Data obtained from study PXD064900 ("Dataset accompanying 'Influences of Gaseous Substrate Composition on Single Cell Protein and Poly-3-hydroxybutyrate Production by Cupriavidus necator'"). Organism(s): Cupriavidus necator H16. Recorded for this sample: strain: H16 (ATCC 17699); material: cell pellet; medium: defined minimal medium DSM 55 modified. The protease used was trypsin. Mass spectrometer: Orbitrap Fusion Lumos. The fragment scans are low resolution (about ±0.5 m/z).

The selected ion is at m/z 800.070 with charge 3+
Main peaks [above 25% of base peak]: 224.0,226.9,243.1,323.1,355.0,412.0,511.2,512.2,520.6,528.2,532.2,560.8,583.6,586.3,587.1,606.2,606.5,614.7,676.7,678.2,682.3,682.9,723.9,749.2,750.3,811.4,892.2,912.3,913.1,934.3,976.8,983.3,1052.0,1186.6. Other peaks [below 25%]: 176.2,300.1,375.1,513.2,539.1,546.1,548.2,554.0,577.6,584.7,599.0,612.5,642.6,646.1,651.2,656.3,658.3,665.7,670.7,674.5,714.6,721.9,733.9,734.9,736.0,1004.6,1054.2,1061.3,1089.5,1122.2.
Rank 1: ITAIEYEIAPGSVAAYYPEANR
Match probability: 90%
Modified residues: none
Chemical formula: C109H164N26O35
Backbone bonds with an ion: 7 of 21
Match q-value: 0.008
Species: Cupriavidus necator
Neutral mass: 2397.188 Da
Residues whose order the peaks leave open: I1-E5, Y6-A9, P10-V13, P18-R22
Fragment matches: 375.1 is y6 2+; 528.2 is b5; 586.3 is y5; 587.1 is y5 iso1; 734.9 is b15-H2O 2+; 749.2 is y6; 750.3 is y6 iso1; 912.3 is y7; 983.3 is y8; 1004.6 is b9; 1054.2 is y9